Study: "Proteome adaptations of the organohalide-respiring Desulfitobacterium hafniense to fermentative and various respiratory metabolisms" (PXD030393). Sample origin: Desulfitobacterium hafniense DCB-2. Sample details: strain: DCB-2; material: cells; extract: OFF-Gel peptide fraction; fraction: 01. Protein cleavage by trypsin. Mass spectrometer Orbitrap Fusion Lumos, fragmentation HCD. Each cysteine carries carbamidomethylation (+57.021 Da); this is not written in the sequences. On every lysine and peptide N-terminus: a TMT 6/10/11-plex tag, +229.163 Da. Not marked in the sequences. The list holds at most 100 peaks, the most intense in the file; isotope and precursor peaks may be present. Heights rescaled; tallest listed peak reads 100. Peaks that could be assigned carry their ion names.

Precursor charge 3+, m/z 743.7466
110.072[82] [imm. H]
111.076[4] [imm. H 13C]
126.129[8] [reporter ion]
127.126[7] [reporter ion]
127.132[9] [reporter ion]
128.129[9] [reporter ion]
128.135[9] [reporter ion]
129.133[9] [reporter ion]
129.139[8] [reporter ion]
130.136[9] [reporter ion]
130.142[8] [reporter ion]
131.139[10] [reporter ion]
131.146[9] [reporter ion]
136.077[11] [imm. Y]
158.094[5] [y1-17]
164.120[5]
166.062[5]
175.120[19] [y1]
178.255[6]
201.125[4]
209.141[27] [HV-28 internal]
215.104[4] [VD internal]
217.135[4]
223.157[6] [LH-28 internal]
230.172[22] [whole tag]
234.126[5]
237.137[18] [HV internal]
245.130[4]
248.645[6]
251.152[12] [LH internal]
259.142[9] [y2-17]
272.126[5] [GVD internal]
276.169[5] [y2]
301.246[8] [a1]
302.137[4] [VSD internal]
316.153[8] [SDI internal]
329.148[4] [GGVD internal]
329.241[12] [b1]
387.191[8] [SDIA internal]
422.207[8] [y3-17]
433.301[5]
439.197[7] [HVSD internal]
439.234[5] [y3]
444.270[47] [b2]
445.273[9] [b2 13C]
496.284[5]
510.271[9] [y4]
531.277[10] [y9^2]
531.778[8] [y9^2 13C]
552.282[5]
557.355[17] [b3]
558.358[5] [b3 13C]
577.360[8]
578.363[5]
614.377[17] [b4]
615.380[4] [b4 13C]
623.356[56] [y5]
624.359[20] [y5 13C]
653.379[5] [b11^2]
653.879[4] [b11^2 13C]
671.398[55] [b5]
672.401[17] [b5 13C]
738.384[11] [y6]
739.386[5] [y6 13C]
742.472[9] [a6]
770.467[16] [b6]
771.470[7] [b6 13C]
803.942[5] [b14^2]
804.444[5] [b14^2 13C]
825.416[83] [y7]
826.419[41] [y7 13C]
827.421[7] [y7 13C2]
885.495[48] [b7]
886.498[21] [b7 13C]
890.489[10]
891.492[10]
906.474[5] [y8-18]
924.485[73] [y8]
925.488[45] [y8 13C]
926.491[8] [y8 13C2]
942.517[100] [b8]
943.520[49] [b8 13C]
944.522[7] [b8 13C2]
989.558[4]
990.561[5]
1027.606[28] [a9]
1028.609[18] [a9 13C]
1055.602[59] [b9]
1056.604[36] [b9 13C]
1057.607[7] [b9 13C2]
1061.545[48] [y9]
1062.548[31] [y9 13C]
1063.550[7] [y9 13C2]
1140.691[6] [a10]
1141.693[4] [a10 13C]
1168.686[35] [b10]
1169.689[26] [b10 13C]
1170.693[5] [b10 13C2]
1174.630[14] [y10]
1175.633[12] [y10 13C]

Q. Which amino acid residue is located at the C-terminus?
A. Arginine (R).

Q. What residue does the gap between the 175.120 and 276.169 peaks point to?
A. Observed 101.049, residue mass 101.048, matched to threonine (T).

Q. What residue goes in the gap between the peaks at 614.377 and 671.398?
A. The spacing of 57.021 matches glycine (G), whose residue mass is 57.021.

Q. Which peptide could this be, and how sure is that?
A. VDIGGVDGLLHVSDIAYTR
Posterior probability: 0.99

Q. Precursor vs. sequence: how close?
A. Since the calculated m/z is 743.7407, the error works out to +7.9 ppm.

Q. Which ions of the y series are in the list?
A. y1, y2, y3, y4, y5, y6, y7, y8, y9 and y10.

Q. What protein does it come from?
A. 4-hydroxy-3-methylbut-2-enyl diphosphate reductase (ispH, B8G2Q3), residues 488 to 506.

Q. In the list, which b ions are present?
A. b1, b2, b3, b4, b5, b6, b7, b8, b9, b10, b11 and b14.